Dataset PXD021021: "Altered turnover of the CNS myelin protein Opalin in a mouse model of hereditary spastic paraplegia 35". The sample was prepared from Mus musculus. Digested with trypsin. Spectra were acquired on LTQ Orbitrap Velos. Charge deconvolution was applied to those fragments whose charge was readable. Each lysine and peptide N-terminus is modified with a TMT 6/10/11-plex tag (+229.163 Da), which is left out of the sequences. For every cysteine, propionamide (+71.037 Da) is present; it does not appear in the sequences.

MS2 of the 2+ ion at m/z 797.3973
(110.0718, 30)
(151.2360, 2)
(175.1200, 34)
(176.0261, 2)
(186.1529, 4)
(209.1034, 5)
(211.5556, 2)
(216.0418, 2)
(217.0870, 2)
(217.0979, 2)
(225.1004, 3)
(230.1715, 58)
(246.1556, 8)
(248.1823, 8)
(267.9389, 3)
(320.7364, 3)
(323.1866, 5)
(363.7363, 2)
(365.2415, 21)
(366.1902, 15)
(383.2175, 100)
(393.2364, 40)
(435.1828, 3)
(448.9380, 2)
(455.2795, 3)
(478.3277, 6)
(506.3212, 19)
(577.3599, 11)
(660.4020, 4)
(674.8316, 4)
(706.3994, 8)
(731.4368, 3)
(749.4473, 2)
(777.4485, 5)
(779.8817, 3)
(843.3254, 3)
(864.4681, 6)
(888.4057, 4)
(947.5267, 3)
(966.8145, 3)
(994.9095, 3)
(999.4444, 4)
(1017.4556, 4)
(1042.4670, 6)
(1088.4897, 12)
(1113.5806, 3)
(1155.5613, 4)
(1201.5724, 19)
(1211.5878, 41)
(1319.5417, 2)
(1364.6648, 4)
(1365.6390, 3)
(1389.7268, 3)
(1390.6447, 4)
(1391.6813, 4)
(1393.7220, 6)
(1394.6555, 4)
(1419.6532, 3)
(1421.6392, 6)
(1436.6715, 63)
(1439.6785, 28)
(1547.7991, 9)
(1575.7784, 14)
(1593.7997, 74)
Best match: YLAT(fo)ASTMDHAR 0.75 / YLATAS(fo)TMDHAR 0.15
Localization is not certain.
Source protein: Myelin basic protein (Mbp, P04370); Location: 146-157; Organism: Mus musculus; Neutral mass: 1592.780 Da
Fragment matches for the leading candidate:
(110.0718, 30) = imm(H)
(151.2360, 2) = ?
(175.1200, 34) = y1
(176.0261, 2) = ?
(186.1529, 4) = ?
(209.1034, 5) = HA internal
(211.5556, 2) = ?
(216.0418, 2) = ?
(217.0870, 2) = ?
(217.0979, 2) = ?
(225.1004, 3) = ?
(230.1715, 58) = whole tag
(246.1556, 8) = y2
(248.1823, 8) = ?
(267.9389, 3) = ?
(320.7364, 3) = ?
(323.1866, 5) = ?
(363.7363, 2) = ?
(365.2415, 21) = a1
(366.1902, 15) = y3-NH3
(383.2175, 100) = y3
(393.2364, 40) = b1
(435.1828, 3) = ?
(448.9380, 2) = ?
(455.2795, 3) = ?
(478.3277, 6) = a2
(506.3212, 19) = b2
(577.3599, 11) = b3
(660.4020, 4) = ?
(674.8316, 4) = b10²⁺
(706.3994, 8) = b4
(731.4368, 3) = ?
(749.4473, 2) = a5
(777.4485, 5) = b5
(779.8817, 3) = ?
(843.3254, 3) = ?
(864.4681, 6) = b6
(888.4057, 4) = y8
(947.5267, 3) = ?
(966.8145, 3) = ?
(994.9095, 3) = ?
(999.4444, 4) = y9-H2O
(1017.4556, 4) = y9
(1042.4670, 6) = ?
(1088.4897, 12) = y10
(1113.5806, 3) = ?
(1155.5613, 4) = ?
(1201.5724, 19) = y11
(1211.5878, 41) = b9
(1319.5417, 2) = ?
(1364.6648, 4) = ?
(1365.6390, 3) = ?
(1389.7268, 3) = ?
(1390.6447, 4) = ?
(1391.6813, 4) = ?
(1393.7220, 6) = ?
(1394.6555, 4) = ?
(1419.6532, 3) = ?
(1421.6392, 6) = ?
(1436.6715, 63) = ?
(1439.6785, 28) = ?
(1547.7991, 9) = ?
(1575.7784, 14) = ?
(1593.7997, 74) = prec